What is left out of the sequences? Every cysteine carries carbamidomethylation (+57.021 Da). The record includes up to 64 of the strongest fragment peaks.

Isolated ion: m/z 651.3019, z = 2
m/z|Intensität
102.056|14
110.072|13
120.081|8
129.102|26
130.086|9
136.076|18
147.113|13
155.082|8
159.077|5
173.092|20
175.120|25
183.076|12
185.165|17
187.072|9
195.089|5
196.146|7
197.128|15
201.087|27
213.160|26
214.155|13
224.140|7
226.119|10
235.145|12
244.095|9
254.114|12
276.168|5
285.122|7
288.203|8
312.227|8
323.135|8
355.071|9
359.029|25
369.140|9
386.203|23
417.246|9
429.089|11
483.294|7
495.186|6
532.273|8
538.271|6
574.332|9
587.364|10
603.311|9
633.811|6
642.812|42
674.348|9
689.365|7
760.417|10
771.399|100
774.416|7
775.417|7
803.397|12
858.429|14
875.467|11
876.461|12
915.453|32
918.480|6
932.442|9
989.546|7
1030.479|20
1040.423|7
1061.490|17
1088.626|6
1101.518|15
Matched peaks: 175.120 y_1 +R, 288.203 y_2 +I, 417.246 y_3 +E, 532.273 y_4 +D, 603.311 y_5 +A, 674.348 y_6 +A, 771.399 y_7 +P, 386.203 y_7++, 858.429 y_8 +S, 915.453 y_9 +G, 1030.479 y_10 +D, 1101.518 y_11 +A, 201.087 b_2 +EA, 183.076 b_2-H2O, 254.114 b_3-H2O, 369.140 b_4-H2O, 102.056 a_1, 173.092 a_2, 159.077 internal AD-CO, 187.072 internal AD, 244.095 internal ADG
Proposed sequence: EAADGSPAADEIR
How sure: 99%
Chemical formula: C52H84N16O23; Monoisotopic mass: 1300.5895 Da; Intensity explained: 45%; Backbone bonds with an ion: 11 of 12; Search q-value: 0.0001; Precursor neutral mass: 1300.589 Da; Order not shown by the fragments: E1-A2
Another precursor seems to contribute: QLEENDANLTR, charge 2, m/z 651.82; its peaks: 276.168 y_2, 574.332 y_5, 803.397 y_7, 932.442 y_8, 1061.490 y_9

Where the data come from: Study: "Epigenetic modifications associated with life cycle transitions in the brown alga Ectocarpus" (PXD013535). Biological source: Ectocarpus siliculosus. Conditions of this sample: strain: Ec32; material: histones from isolated nuclei; extract: acid-extracted histones, SDS-PAGE gel band, protease digest. Digestion: trypsin. Tandem mass spectra were obtained on Q Exactive HF-X by means of HCD fragmentation.